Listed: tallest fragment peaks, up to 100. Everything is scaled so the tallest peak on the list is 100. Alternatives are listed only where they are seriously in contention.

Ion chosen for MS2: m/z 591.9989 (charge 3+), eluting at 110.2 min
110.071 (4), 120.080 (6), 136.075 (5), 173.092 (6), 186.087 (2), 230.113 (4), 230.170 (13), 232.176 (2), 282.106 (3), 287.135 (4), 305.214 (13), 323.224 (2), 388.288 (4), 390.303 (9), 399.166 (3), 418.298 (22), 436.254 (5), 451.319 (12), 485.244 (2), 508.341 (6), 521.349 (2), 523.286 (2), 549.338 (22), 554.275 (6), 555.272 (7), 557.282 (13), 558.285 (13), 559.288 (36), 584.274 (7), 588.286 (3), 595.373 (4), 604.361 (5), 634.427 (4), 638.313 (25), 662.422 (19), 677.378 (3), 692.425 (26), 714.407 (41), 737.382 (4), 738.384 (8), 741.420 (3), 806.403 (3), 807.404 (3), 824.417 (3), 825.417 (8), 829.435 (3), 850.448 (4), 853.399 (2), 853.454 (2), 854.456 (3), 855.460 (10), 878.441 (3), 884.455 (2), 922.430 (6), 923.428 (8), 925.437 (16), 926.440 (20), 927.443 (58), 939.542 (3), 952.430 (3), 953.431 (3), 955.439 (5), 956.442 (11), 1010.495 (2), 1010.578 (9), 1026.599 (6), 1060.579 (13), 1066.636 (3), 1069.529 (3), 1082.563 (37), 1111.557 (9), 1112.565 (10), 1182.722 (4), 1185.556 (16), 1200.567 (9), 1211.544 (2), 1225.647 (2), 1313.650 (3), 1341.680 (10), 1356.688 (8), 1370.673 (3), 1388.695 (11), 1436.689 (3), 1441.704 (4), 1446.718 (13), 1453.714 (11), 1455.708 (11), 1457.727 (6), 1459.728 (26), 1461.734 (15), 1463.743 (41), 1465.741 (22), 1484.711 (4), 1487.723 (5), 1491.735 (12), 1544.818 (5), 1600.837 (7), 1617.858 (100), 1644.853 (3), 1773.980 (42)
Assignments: {"451.319": "y1 +K(+304.21)", "508.341": "y2 +G", "595.373": "y3 +S", "692.425": "y4 +P", "829.435": "y5 +D(+21.98)", "1112.565": "y7 +PW", "1225.647": "y8 +L", "1356.688": "y9 +M", "418.298": "b1 +(+304.21)-I", "549.338": "b2 +M", "662.422": "b3 +L", "1082.563": "b6 +PWD(+21.98)", "390.303": "a1", "521.349": "a2", "634.427": "a3", "1773.980": "prec", "305.214": "whole tag"}
Top hit: (+304.21)-IMLPWDPSGK(+304.21) and a sodium ion in place of a proton (+21.982 Da), position not fixed by the fragments, highly likely
Protein match: Small ribosomal subunit protein uS3 (Rps3, P62908)
Taxon: Mus musculus

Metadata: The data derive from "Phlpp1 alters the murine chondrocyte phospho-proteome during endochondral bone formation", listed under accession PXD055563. Source organism: Mus musculus. Proteolytic enzyme: trypsin. The data come from Orbitrap Fusion Lumos.